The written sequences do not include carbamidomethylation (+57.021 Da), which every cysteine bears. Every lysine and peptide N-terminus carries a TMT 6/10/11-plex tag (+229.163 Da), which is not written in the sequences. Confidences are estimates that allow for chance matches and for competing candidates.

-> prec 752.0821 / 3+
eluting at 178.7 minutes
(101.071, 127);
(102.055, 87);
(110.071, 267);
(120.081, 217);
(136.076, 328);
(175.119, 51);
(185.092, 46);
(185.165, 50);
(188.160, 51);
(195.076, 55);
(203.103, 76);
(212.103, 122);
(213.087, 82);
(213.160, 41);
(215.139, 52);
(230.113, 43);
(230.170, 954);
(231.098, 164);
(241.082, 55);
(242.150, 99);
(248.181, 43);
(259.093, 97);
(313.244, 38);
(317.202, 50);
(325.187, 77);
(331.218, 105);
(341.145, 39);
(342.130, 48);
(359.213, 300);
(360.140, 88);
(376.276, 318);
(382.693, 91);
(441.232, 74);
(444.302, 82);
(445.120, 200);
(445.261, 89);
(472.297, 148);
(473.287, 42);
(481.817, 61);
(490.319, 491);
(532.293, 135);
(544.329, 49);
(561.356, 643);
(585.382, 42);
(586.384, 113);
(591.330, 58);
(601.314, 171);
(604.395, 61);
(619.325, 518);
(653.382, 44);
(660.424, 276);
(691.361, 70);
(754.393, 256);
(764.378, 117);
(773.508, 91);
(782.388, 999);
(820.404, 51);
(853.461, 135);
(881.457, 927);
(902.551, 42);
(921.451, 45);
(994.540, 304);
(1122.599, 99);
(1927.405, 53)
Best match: SQSSYVLQTEELVANK, 99%
Mods: only the fixed ones | Share of listed intensity explained: 77% | Bonds covered: 14 of 15 | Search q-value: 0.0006 | Protein match: Semenogelin-1 (SEMG1, P04279) | Protein's organism: Homo sapiens
Peak assignments:
m/z 376.276: y1 +K
m/z 490.319: y2 +N
m/z 561.356: y3 +A
m/z 660.424: y4 +V
m/z 773.508: y5 +L
m/z 902.551: y6 +E
m/z 317.202: b1 +S
m/z 445.261: b2 +Q
m/z 532.293: b3 +S
m/z 619.325: b4 +S
m/z 782.388: b5 +Y
m/z 881.457: b6 +V
m/z 994.540: b7 +L
m/z 1122.599: b8 +Q
m/z 473.287: y2-NH3
m/z 544.329: y3-NH3
m/z 853.461: y13-NH3^2+
m/z 601.314: b4-H2O
m/z 764.378: b5-H2O
m/z 591.330: a4
m/z 754.393: a5
m/z 185.165: internal VL-CO
m/z 203.103: internal TE-CO
m/z 212.103: internal QT-H2O
m/z 213.087: internal TE-H2O
m/z 213.160: internal VL
m/z 230.113: internal QT
m/z 231.098: internal TE
m/z 241.082: internal EE-H2O
m/z 242.150: internal LQ
m/z 259.093: internal EE
m/z 342.130: internal TEE-H2O
m/z 360.140: internal TEE
m/z 101.071: Imm-Q
m/z 102.055: Imm-E
m/z 136.076: Imm-Y
m/z 230.170: whole tag

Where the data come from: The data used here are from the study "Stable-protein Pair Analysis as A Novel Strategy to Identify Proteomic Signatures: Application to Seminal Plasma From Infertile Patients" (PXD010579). Sample source (organism): Homo sapiens. Sample details: material: seminal plasma. The digesting enzyme was trypsin. Setup: LTQ Orbitrap Velos, HCD.